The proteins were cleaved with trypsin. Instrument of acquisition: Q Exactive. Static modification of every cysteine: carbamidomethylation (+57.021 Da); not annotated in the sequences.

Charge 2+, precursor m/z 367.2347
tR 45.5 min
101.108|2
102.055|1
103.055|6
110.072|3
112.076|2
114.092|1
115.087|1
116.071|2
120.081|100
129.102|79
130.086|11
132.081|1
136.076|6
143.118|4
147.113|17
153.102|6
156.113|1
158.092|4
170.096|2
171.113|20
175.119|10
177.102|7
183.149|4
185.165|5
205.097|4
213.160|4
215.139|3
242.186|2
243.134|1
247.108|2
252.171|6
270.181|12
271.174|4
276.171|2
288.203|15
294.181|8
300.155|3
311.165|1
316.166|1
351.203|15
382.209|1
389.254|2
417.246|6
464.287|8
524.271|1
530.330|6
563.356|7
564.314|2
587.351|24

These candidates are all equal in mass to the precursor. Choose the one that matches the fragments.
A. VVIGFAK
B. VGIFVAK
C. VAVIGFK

C, which is VAVIGFK.

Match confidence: almost certain, 98%
Annotation: 101.108 immonium K, 120.081 immonium F, 129.102 y1-H2O+, 130.086 y1-NH3+, 143.118 a2+, 147.113 y1+, 153.102 b2-H2O+, 171.113 b2+, 177.102 GF-CO internal, 185.165 VI-CO internal, 205.097 GF internal, 213.160 VI internal, 242.186 a3+, 252.171 b3-H2O+, 270.181 b3+, 276.171 y2-H2O+, 294.181 y2+, 351.203 y3+, 464.287 y4+, 563.356 y5+, 587.351 b6+